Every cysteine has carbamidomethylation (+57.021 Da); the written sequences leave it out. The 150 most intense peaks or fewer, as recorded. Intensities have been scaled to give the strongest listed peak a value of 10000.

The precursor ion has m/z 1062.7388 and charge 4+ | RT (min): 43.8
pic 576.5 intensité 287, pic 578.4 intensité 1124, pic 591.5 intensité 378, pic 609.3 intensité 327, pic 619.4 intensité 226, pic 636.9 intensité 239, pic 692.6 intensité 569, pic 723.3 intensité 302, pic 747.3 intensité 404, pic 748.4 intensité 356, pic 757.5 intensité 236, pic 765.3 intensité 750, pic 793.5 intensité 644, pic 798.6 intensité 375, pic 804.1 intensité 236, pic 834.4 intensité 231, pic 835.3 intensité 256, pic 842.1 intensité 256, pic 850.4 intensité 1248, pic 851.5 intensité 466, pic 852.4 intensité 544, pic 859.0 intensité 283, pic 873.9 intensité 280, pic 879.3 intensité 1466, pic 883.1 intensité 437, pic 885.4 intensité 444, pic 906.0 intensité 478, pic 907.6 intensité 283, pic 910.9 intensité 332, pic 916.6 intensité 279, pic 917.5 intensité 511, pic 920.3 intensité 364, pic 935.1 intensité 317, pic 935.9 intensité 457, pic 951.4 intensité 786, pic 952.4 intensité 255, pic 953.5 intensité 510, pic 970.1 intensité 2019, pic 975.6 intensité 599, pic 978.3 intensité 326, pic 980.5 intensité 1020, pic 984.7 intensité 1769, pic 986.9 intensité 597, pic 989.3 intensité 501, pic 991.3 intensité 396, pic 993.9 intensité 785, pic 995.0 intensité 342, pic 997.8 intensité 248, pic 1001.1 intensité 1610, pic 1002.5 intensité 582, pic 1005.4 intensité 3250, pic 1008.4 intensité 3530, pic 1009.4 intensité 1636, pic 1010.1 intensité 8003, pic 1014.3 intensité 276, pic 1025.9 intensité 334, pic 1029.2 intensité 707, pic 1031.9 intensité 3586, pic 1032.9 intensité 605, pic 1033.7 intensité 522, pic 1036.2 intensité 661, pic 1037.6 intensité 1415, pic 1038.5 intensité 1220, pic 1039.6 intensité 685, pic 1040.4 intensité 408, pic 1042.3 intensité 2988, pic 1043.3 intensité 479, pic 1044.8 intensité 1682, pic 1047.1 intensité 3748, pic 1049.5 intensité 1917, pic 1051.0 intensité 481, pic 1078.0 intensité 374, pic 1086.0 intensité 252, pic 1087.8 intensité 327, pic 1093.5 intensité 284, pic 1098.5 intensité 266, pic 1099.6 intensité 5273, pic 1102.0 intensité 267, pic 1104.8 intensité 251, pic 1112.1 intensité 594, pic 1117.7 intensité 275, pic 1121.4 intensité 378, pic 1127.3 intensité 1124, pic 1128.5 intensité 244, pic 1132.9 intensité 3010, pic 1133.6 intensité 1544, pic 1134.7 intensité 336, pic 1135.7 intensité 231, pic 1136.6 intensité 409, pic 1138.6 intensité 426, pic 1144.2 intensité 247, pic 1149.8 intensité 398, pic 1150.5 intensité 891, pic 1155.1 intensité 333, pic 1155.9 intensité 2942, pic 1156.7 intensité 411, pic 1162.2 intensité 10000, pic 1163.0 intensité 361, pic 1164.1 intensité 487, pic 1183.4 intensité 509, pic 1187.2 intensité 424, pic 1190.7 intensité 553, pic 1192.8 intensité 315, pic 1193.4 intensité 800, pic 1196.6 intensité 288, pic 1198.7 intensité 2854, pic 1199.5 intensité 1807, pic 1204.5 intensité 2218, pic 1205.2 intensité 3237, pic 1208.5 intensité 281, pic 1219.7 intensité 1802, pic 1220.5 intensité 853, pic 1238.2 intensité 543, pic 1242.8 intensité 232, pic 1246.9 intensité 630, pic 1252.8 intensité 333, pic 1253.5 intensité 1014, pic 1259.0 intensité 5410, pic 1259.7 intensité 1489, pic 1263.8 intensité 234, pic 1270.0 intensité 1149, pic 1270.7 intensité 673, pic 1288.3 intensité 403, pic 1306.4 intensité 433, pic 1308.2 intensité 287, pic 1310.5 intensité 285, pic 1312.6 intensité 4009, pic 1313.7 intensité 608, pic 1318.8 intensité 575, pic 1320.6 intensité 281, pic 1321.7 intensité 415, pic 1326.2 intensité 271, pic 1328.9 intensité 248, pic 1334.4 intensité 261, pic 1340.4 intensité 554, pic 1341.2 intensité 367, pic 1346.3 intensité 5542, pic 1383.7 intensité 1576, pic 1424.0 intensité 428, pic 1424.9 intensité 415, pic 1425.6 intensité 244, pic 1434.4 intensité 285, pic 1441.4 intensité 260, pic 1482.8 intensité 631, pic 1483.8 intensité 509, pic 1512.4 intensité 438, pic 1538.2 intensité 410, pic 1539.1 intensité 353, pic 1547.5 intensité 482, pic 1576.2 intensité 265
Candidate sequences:
1) VLTCYQSTTTADCTAHPAVANM[Oxidation]QDIVLDGFTGTTSGHYK (0.98)
Precursor error: +0.4 ppm; Bond coverage: 7 of 38; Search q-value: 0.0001; Protein: Endo-xylogalacturonan hydrolase A like protein (BN1708_016733, A0A0G4MZM0); Species: Verticillium longisporum; Precursor neutral mass: 4246.926 Da
Explained peaks: y28^3 at 1008.4, b9-NH3 at 1037.6, y31^3 at 1099.6, y11 or b10 at 1155.9, y33^3 at 1162.2, y23^2 at 1219.7, b23^2 at 1270.0, y36^3 at 1312.6, y37^3 at 1346.3

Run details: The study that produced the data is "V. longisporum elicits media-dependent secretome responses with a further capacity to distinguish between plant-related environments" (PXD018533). Organism(s): Verticillium longisporum. Sample details: strain: Vl43; material: culture supernatant (exoproteome); medium: simulated xylem medium; time: 4 days in test medium after 4 days pre-culture. The peptides result from digestion with trypsin. MS2 spectra: CID, acquired on LTQ Orbitrap Velos. The fragment scans are low resolution (about ±0.5 m/z).